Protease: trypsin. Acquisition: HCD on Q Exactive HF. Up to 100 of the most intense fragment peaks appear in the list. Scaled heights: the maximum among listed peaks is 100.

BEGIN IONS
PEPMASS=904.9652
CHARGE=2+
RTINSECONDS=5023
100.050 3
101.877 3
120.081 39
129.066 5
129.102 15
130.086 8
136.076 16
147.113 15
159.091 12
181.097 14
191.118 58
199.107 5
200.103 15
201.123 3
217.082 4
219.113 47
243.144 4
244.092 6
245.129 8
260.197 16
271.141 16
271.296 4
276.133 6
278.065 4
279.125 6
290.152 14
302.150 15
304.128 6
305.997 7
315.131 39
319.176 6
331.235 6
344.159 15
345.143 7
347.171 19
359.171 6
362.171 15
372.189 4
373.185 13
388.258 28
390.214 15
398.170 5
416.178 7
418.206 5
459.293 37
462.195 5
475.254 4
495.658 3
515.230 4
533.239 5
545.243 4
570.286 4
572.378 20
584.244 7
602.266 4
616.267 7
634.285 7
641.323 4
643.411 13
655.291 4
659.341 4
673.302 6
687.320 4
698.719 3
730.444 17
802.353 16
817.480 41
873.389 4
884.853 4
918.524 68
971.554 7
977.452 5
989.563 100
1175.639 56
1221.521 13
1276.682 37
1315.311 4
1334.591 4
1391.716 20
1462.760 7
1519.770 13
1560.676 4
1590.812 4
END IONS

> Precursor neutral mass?
Take the m/z, subtract 1.00728, multiply what remains by 2, and you get 1807.916 Da.

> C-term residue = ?
Lysine, i.e. K.

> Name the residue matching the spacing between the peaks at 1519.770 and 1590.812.
The observed gap, 71.042, agrees with the residue mass of alanine (A), 71.037.

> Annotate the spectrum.
| m/z | ion |
|---|---|
| 120.081 | immonium F |
| 129.066 | int. AG |
| 129.102 | y1-H2O |
| 130.086 | y1-NH3 |
| 147.113 | y1 |
| 159.091 | immonium W |
| 191.118 | a2 |
| 200.103 | int. AGA |
| 217.082 | int. DT |
| 219.113 | b2 |
| 244.092 | int. GAD |
| 260.197 | y2 |
| 276.133 | int. FAG |
| 290.152 | b3 |
| 315.131 | int. AGAD |
| 319.176 | a4 |
| 331.235 | y3 |
| 345.143 | int. GADT |
| 347.171 | b4 |
| 359.171 | int. TWA |
| 388.258 | y4 |
| 390.214 | a5 |
| 418.206 | b5 |
| 459.293 | y5 |
| 515.230 | b6-H2O |
| 533.239 | b6 |
| 572.378 | y6 |
| 616.267 | b7-H2O |
| 634.285 | b7 |
| 643.411 | y7 |
| 730.444 | y8 |
| 802.353 | b8-H2O |
| 817.480 | y9 |
| 873.389 | b9-H2O |
| 918.524 | y10 |
| 971.554 | y11-H2O |
| 989.563 | y11 |
| 1175.639 | y12 |
| 1276.682 | y13 |
| 1391.716 | y14 |
| 1462.760 | y15 |
| 1519.770 | y16 |
| 1590.812 | y17 |

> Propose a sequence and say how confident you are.
AFAGADTWATSSALAGALK - 99%

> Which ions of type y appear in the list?
y1, y2, y3, y4, y5, y6, y7, y8, y9, y10, y11, y12, y13, y14, y15, y16 and y17.

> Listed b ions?
b2, b3, b4, b5, b6 and b7.